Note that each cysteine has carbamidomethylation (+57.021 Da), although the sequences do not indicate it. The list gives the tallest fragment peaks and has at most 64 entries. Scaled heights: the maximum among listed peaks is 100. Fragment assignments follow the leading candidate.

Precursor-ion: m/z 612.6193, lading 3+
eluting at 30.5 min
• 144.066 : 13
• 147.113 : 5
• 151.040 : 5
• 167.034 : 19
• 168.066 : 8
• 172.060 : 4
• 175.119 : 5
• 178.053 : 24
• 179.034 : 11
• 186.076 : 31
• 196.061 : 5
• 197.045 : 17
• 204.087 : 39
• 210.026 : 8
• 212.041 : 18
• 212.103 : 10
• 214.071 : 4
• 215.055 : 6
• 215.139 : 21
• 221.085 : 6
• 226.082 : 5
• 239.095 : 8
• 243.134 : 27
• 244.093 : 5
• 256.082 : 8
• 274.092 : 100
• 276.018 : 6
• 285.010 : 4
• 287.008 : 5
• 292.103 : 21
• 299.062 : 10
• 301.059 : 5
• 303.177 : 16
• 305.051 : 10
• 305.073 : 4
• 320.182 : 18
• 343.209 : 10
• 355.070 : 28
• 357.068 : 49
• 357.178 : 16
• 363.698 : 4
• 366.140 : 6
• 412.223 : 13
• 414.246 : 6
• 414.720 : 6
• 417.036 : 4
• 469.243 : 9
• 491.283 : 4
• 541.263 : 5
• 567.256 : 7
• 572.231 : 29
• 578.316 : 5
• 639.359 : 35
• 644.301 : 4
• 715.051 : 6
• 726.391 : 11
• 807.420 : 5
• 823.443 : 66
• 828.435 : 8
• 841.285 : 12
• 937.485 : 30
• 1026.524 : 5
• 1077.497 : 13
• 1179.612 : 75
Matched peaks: 175.119 is y1 +R | 343.209 is y3 +PA | 414.246 is y4 +A | 639.359 is y6 +PQ | 320.182 is y6^2 | 726.391 is y7 +S | 363.698 is y7^2 | 823.443 is y8 +P | 412.223 is y8^2 | 937.485 is y9 +N | 469.243 is y9^2 | 243.134 is b2 +LE | 357.178 is b3 +N | 541.263 is b5 +PS | 215.139 is a2 | 144.066 is oxonium HexNAc fragment | 168.066 is oxonium HexNAc-2H2O | 186.076 is oxonium HexNAc-H2O | 204.087 is oxonium HexNAc | 274.092 is oxonium NeuAc-H2O | 292.103 is oxonium NeuAc | 366.140 is oxonium HexHexNAc | 1179.612 is Y0 | 212.103 is internal-NP | 226.082 is internal-EN-H2O | 244.093 is internal-EN
Match: LENPS[Glycan:O-HexNAc1Hex1NeuAc1]PQAPAR - 90%
Mods: O-linked sugar of composition HexNAc1Hex1NeuAc1 on S5
Chemical formula: C75H122N18O35
Theoretical neutral mass: 1834.8320 Da
Explained intensity: 60%
Bond coverage: 7 of 10
Species: Mus musculus
Observed mass: 1834.836 Da

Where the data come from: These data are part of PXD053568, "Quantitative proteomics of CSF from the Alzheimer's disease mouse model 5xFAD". The sample was taken from Mus musculus. Recorded for this sample: material: cerebrospinal fluid. Enzymatic digestion was performed using trypsin. Instrument = Q Exactive HF; fragmentation = HCD.